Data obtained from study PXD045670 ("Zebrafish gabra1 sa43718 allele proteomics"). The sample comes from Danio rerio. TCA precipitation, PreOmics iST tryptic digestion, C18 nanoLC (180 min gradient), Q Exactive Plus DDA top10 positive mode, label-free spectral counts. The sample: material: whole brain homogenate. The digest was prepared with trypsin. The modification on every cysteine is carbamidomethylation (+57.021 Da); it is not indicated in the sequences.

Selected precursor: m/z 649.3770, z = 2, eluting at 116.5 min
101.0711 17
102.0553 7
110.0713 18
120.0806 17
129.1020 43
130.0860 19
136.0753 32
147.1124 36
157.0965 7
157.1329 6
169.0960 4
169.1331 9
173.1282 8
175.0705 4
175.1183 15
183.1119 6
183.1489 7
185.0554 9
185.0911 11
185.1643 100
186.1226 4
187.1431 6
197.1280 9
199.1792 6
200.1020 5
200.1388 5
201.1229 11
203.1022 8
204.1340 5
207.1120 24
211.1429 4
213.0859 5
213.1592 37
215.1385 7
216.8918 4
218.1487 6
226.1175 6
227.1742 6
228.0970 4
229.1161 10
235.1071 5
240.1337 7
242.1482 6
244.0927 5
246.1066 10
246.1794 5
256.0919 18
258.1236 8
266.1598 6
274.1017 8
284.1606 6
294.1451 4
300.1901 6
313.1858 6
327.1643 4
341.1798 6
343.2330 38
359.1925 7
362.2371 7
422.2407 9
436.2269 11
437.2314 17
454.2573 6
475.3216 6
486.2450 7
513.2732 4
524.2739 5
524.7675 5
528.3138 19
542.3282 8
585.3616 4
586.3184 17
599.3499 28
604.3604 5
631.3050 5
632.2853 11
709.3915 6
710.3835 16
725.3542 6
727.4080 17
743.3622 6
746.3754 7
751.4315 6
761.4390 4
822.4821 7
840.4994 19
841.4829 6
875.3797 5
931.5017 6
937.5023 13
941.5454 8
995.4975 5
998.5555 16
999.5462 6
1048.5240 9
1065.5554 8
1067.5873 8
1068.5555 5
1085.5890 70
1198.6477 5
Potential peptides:
1. VLSGTLQAGQPVK (confidence 99%)
Elemental formula: C57H100N16O18 | Error: -0.5 ppm | Cleavages seen: 10 of 12 | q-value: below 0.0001 | Protein: 116 kDa U5 small nuclear ribonucleoprotein component isoform X1 (eftud2, A0AC58IHT3) | Protein positions: 497-509 | Organism: Danio rerio | Order not shown by the fragments: V1-L2, G9-Q10
Assignments:
147.1124  y(1)
246.1794  y(2)
343.2330  y(3)
528.3138  y(5)
599.3499  y(6)
727.4080  y(7)
840.4994  y(8)
941.5454  y(9)
998.5555  y(10)
1085.5890  y(11)
213.1592  b(2)
300.1901  b(3)
129.1020  y(1)-H2O
130.0860  y(1)-NH3
454.2573  y(4)-NH3
710.3835  y(7)-NH3
1067.5873  y(11)-H2O
1068.5555  y(11)-NH3
937.5023  b(10)-H2O
185.1643  a(2)
169.1331  internal PV-CO
173.1282  internal LS-CO
183.1119  internal LS-H2O
187.1431  internal TL-CO
197.1280  internal PV
200.1020  internal QA
201.1229  internal LS
215.1385  internal TL
226.1175  internal QP
228.0970  internal SGT-H2O
242.1482  internal LQ
246.1066  internal SGT
313.1858  internal LQA
359.1925  internal LSGT
101.0711  Q immonium
Looks chimeric with: AYQDAFEISKK/2 at m/z 650.33, with b(2) 235.1071, y(3) 362.2371, y(4) 475.3216, y(5) 604.3604, y(6) 751.4315, y(9) 1065.5554